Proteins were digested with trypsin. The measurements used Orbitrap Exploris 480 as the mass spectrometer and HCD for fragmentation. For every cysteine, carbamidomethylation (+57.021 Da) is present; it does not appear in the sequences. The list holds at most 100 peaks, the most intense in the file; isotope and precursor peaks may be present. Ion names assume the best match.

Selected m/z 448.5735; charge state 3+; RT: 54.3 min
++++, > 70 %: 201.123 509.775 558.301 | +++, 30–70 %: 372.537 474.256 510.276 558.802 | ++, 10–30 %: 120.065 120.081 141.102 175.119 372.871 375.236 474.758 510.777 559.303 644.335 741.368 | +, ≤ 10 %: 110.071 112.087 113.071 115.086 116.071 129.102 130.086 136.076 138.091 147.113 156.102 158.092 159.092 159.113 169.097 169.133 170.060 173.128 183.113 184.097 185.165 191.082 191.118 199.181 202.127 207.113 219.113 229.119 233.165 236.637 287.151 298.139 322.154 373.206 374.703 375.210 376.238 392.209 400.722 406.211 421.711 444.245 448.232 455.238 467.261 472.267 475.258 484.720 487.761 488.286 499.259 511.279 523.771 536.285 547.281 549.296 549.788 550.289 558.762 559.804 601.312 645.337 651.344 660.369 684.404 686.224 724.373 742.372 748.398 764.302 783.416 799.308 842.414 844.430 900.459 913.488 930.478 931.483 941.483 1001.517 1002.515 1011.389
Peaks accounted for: 112.09 imm R-NH3, 120.08 imm F, 141.10 PA-CO internal, 158.09 y1-NH3, 169.10 PA internal, 175.12 y1, 191.12 AF-CO internal, 201.12 a2, 202.13 a2 M+1, 219.11 AF internal, 229.12 b2, 372.54 y10^3, 372.87 y10^3 M+1, 373.21 y10^3 M+2, 375.24 y3, 376.24 y3 M+1, 392.21 y7-NH3^2, 400.72 y7^2, 472.27 PAFR internal, 474.26 y8^2, 474.76 y8^2 M+1, 475.26 y8^2 M+2, 509.78 y9^2, 510.28 y9^2 M+1, 510.78 y9^2 M+2, 511.28 y9^2 M+3, 547.28 y5, 549.30 y10-H2O^2, 549.79 y10-NH3^2, 550.29 y10-NH3^2 M+1, 558.30 y10^2, 558.80 y10^2 M+1, 559.30 y10^2 M+2, 559.80 y10^2 M+3, 644.34 y6, 645.34 y6 M+1, 783.42 y7-NH3, 930.48 y8-NH3, 931.48 y8-NH3 M+1, 1001.52 y9-NH3, 1002.52 y9-NH3 M+1
Ranked matches: {"DLPAFRPGDTVR": 0.99}
Mods: none
Chemical formula: C59H94N18O18
Monoisotopic mass: 1342.6993 Da
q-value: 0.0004
Residues whose order the peaks leave open: D1-L2, G8-D9, T10-V11